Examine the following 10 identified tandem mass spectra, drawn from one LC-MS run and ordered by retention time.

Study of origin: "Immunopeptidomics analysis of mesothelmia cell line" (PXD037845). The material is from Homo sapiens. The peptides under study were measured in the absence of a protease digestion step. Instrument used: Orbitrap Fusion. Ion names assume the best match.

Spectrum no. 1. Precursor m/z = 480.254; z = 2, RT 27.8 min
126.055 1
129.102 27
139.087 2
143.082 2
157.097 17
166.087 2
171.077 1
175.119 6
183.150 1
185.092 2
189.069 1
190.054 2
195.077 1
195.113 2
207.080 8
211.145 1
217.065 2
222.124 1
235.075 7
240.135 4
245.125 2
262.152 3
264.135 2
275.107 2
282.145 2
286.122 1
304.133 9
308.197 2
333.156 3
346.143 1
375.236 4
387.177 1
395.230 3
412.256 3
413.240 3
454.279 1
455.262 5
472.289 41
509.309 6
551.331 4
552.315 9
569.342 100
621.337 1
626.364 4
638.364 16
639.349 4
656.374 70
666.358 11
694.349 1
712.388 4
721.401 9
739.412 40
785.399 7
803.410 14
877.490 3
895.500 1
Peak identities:
a2 129.102
b2-H2O 139.087
b2 157.097
y1 175.119
int. PL-CO 183.150
int. SP 185.092
int. PP 195.113
int. M[Oxidation]S-CO 207.080
int. PL 211.145
int. M[Oxidation]S-H2O 217.065
int. M[Oxidation]S 235.075
b3-CH4SO 240.135
y2-NH3 245.125
y2 262.152
int. SPP-H2O 264.135
int. SPP 282.145
b3-H2O 286.122
b3 304.133
int. PPL 308.197
y3 375.236
int. SPPL 395.230
y4-H2O 454.279
y4-NH3 455.262
y4 472.289
y5-H2O 551.331
y5-NH3 552.315
y5 569.342
y6-H2O 638.364
y6-NH3 639.349
y6 656.374
y7-CH4SO 739.412
y7 803.410
Interpretation: GVM[Oxidation]SPPLSR
How sure: 99%
Other candidates: n/a

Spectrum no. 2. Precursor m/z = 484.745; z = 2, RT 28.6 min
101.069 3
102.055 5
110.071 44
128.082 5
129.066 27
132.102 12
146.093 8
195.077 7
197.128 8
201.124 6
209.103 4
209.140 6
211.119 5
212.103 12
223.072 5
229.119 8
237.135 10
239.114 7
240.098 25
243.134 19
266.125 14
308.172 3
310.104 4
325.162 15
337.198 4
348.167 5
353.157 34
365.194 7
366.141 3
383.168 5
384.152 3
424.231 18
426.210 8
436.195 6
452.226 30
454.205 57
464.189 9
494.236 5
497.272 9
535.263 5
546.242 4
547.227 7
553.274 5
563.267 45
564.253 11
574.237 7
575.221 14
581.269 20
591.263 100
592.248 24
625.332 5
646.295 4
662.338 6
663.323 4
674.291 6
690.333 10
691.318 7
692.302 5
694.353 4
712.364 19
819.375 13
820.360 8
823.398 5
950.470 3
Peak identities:
immonium E 102.055
immonium H 110.071
int. GA 129.066
y1 132.102
int. VE-CO 201.124
int. AH 209.103
int. HV-CO 209.140
int. VE 229.119
int. HV 237.135
b2-H2O 239.114
b2-NH3 240.098
y2-H2O 243.134
int. GAH 266.125
int. AHV 308.172
int. SGAH 353.157
int. GAHV 365.194
b4-H2O 383.168
b4-NH3 384.152
b5-H2O 454.205
y4 497.272
b6-H2O 591.263
b6-NH3 592.248
y6 625.332
b7-H2O 690.333
b7-NH3 691.318
y7-H2O 694.353
y7 712.364
b8-H2O 819.375
b8-NH3 820.360
y8-NH3 823.398
Interpretation: QQSGAHVEL
How sure: 99%
Other candidates: n/a

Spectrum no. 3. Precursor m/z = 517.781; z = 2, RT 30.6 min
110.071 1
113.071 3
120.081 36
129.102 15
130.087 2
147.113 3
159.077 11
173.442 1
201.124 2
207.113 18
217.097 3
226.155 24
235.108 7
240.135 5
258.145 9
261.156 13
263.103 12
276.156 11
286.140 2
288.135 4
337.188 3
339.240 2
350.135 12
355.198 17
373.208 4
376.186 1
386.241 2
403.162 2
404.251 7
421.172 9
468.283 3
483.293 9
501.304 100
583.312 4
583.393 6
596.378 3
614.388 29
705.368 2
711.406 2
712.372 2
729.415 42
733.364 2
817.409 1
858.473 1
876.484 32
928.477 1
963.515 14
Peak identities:
immonium F 120.081
y1-H2O 129.102
y1-NH3 130.087
y1 147.113
b2 159.077
int. SF-CO 207.113
int. SF-H2O 217.097
int. PK 226.155
int. SF 235.108
y2-H2O 258.145
int. FD 263.103
y2 276.156
b3-H2O 288.135
int. PKE-H2O 337.188
int. IPK 339.240
int. SFD 350.135
int. PKE 355.198
int. FDI 376.186
y3-H2O 386.241
b4-H2O 403.162
y3 404.251
b4 421.172
int. IPKE 468.283
y4-H2O 483.293
y4 501.304
y5-H2O 596.378
y5 614.388
y6-H2O 711.406
y6 729.415
y7-H2O 858.473
y7 876.484
y8 963.515
Interpretation: ASFDIPKEK
How sure: 99%
Other candidates: n/a

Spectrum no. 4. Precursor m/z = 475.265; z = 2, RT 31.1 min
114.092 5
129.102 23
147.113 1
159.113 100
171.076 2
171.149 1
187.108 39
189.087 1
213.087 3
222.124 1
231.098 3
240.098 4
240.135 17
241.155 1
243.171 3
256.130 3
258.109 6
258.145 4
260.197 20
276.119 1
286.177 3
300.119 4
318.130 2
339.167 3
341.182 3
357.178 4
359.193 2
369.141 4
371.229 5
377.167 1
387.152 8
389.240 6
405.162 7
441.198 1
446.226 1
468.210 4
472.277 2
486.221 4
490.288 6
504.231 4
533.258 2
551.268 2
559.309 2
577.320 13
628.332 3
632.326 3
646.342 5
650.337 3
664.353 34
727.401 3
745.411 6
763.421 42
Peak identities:
y1-H2O 114.092
a2 159.113
int. ST-H2O 171.076
b2 187.108
int. ST 189.087
int. TE-H2O 213.087
int. TE 231.098
int. EK-H2O 240.135
y2-NH3 243.171
int. SST-H2O 258.109
int. EK 258.145
y2 260.197
int. SST 276.119
b3 286.177
int. STE-H2O 300.119
int. STE 318.130
int. TEK-H2O 341.182
int. TEK 359.193
y3-H2O 371.229
y3 389.240
int. SSTE 405.162
int. STEK 446.226
y4-H2O 472.277
y4 490.288
y5-H2O 559.309
y5 577.320
y6-H2O 646.342
y6 664.353
y7-H2O 745.411
y7 763.421
Interpretation: SVVSSTEKL
How sure: 99%
Other candidates: n/a

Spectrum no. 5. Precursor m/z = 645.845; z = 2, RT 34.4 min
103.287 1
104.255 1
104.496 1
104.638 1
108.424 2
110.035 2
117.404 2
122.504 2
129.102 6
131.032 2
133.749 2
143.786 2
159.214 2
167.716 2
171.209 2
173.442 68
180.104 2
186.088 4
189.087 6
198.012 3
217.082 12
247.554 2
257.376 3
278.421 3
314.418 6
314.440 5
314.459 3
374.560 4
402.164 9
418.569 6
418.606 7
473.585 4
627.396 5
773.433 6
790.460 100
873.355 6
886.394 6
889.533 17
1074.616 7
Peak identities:
int. GQ 186.088
a2 189.087
b2 217.082
b4 402.164
y6-NH3 773.433
y6 790.460
y7 889.533
y9 1074.616
Interpretation: SEGQVPNLKRY
How sure: 90%
Other candidates: n/a

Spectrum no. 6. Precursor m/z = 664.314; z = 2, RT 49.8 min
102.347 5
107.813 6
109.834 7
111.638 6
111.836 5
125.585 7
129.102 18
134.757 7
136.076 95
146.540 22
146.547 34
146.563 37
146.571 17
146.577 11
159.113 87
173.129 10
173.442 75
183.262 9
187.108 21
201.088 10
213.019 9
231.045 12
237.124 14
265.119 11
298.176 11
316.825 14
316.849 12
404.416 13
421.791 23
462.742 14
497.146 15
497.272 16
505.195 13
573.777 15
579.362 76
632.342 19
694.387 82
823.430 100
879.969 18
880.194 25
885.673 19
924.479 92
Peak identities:
immonium Y 136.076
int. YT-CO 237.124
int. YT 265.119
y7²⁺ 462.742
b4 505.195
b9²⁺ 573.777
y4 579.362
y5 694.387
y6 823.430
y7 924.479
Interpretation: [Gln->pyro-Glu]-QEYTEDLRKY
How sure: 99%
Other candidates: n/a

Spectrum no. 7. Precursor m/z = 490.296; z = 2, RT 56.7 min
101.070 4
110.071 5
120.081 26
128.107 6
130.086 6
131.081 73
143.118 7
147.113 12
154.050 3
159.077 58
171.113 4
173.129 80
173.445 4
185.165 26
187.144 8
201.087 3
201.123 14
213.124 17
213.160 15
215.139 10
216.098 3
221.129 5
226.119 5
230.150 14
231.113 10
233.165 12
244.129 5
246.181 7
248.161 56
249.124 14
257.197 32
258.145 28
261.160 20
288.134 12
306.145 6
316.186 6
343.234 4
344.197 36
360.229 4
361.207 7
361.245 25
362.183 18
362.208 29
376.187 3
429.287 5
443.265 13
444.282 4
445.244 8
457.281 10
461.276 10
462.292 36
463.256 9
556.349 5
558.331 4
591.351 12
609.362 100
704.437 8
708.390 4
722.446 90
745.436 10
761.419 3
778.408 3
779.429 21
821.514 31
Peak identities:
immonium F 120.081
y1-NH3 130.086
a2 131.081
int. AV-CO 143.118
y1 147.113
b2 159.077
int. AV 171.113
int. VL-CO 185.165
int. TI-CO 187.144
int. VL 213.160
int. TI 215.139
int. FT-CO 221.129
a3 230.150
int. FT-H2O 231.113
int. LF-CO 233.165
y2 248.161
int. FT 249.124
b3 258.145
int. LF 261.160
int. TIT 316.186
y3-H2O 343.234
int. LFT-H2O 344.197
int. VLF 360.229
y3 361.245
int. LFT 362.208
y4-H2O 444.282
int. VLFT 461.276
y4 462.292
int. FTIT 463.256
y5-H2O 591.351
y5 609.362
y6-H2O 704.437
y6 722.446
y7 821.514
Interpretation: SAVLFTITK
How sure: 99%
Other candidates: n/a

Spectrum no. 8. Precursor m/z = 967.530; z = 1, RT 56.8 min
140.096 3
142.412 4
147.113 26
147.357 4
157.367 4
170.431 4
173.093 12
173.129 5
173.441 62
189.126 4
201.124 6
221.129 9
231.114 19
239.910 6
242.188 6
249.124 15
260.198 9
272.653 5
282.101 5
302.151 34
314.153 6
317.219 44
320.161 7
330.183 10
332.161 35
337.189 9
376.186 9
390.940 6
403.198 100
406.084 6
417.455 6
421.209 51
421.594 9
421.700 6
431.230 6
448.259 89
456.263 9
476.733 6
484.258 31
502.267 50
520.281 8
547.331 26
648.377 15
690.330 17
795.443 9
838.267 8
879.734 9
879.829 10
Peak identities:
y1 147.113
b2 173.093
int. TV-CO 173.129
int. TV 201.124
int. TF-CO 221.129
int. TF-H2O 231.114
y2-H2O 242.188
int. TF 249.124
y2 260.198
y3 317.219
b3 320.161
b4-H2O 403.198
b4 421.209
y4-NH3 431.230
y4 448.259
b5-H2O 502.267
b5 520.281
y5 547.331
y6 648.377
b7-H2O 690.330
y7 795.443
Interpretation: ATFTVMGLK
How sure: 99%
Other candidates: n/a

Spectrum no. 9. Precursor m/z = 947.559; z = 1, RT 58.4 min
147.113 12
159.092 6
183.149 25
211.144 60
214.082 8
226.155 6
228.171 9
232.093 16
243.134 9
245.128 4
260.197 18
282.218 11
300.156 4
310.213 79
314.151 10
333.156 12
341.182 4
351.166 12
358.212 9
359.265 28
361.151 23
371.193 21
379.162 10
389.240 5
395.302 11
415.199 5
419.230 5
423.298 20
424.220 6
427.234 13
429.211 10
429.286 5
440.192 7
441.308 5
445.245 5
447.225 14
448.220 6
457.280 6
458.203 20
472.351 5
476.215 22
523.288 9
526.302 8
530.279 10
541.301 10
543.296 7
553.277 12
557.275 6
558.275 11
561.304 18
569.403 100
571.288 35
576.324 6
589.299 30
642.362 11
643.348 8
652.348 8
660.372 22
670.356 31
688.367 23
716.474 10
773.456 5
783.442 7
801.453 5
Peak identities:
y1 147.113
int. PL-CO 183.149
int. PL 211.144
b3 232.093
int. FP 245.128
y2 260.197
int. PLV 310.213
a4 351.166
int. FPL 358.212
y3 359.265
b4-H2O 361.151
b4 379.162
int. PLVL 423.298
int. SFPL 445.245
a5 448.220
int. FPLV 457.280
b5-H2O 458.203
y4 472.351
b5 476.215
a6 561.304
y5 569.403
b6-H2O 571.288
b6 589.299
a7 660.372
b7-H2O 670.356
b7 688.367
y6 716.474
a8 773.456
b8-H2O 783.442
b8 801.453
Interpretation: SGSFPLVLK
How sure: 99%
Other candidates: n/a

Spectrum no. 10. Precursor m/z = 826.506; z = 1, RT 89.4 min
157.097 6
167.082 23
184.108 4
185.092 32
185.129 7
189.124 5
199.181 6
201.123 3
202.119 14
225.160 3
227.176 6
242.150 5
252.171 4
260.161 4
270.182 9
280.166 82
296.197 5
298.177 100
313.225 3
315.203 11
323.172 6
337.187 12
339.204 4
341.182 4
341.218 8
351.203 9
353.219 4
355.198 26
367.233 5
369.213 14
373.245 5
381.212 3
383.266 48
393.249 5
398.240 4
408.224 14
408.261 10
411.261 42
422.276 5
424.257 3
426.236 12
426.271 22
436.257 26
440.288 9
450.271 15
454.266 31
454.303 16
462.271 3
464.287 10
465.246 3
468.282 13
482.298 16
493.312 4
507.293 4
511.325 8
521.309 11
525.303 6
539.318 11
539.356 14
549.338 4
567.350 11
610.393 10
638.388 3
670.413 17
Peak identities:
b2 157.097
y2 189.124
y3-H2O 242.150
y3 260.161
b4-H2O 323.172
b4 341.182
y4 373.245
a5 426.271
b5-H2O 436.257
b5 454.266
a6 539.356
b6-H2O 549.338
b6 567.350
a7 610.393
b7 638.388
y7 670.413
Interpretation: GVPSLIAGL
How sure: 85%
Other candidates: n/a